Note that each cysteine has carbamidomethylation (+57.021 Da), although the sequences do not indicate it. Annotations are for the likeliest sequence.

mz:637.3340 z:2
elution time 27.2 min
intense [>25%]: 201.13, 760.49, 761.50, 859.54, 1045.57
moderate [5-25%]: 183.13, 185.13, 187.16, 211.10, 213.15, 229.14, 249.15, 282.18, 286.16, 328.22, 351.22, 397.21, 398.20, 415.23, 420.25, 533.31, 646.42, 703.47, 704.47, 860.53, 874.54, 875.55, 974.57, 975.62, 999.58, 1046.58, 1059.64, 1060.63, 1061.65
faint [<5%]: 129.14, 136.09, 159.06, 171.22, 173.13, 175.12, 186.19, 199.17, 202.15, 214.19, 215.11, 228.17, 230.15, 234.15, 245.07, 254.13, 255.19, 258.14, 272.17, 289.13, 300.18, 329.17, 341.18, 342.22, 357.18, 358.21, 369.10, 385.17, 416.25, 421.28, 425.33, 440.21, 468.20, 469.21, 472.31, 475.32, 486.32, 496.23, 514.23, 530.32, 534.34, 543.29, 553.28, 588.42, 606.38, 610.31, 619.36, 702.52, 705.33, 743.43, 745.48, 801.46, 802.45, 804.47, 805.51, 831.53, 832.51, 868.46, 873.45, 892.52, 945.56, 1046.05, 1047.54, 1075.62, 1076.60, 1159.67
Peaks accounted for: 175.12 is y1, 289.13 is y2, 420.25 is y3, 533.31 is y4, 646.42 is y5, 703.47 is y6, 760.49 is y7, 859.54 is y8, 974.57 is y9, 1045.57 is y10, 229.14 is b2, 300.18 is b3, 415.23 is b4, 743.43 is y7-NH3, 211.10 is b2-H2O, 282.18 is b3-H2O, 397.21 is b4-H2O, 496.23 is b5-H2O, 553.28 is b6-H2O, 610.31 is b7-H2O, 201.13 is a2, 486.32 is a5, 398.20 is b4-H2O iso1, 416.25 is b4 iso1, 421.28 is y3 iso1, 534.34 is y4 iso1, 704.47 is y6 iso1, 761.50 is y7 iso1, 860.53 is y8 iso1, 975.62 is y9 iso1
Possible identities:
- EVADVGGLIMNR - 0.99
Modifications: none | Molecular formula: C53H92N16O18S | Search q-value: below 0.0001 | From protein: Phosphate transport regulator (Nmar_1038, A9A3K2) | Location: 71-82 | Neutral mass: 1272.653 Da | Order not shown by the fragments: E1-V2

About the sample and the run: The biological source of the sample is Nitrosopumilus maritimus SCM1. Recorded for this sample: strain: SCM1; material: whole cells; medium: trace metal clean medium with 1 mM ammonia. Proteolysis was carried out with trypsin. MS instrument: Orbitrap Fusion. The fragment scans are low resolution (about ±0.5 m/z).